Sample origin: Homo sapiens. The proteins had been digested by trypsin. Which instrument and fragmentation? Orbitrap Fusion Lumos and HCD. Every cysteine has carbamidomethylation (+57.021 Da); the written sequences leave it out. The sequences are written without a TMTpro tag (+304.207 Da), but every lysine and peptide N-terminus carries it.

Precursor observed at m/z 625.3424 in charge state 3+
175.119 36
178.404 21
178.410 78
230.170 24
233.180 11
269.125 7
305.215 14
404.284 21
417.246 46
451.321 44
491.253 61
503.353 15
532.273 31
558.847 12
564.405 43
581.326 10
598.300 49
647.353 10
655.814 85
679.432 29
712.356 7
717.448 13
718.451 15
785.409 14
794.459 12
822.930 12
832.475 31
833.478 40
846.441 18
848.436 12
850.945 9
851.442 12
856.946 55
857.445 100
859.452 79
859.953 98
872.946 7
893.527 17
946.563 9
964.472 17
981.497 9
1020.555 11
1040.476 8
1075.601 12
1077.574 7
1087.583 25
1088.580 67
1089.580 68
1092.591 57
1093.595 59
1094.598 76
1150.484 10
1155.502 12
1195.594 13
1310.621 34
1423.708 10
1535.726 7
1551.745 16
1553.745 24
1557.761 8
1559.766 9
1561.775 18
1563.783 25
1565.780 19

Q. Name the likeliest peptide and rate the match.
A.
1. FEREDVDDIK 0.99

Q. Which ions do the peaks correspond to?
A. cleaved tag (305.215), y1 (451.321), b5^2 (491.253), b6-NH3^2 (532.273), y2 (564.405), b2 (581.326), b7^2 (598.300), y8^2 (647.353), b8^2 (655.814), y3 (679.432), b9^2 (712.356), y4 (794.459), y5 (893.527), b5-NH3 (964.472), b5 (981.497), b7 (1195.594), b8 (1310.621), b9 (1423.708)

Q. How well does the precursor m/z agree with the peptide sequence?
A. That is an error of -1.3 ppm, since the calculated m/z is 625.3432.

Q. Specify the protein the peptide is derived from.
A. Synaptosomal-associated protein 47 (SNAP47, Q5SQN1), residues 295 to 304.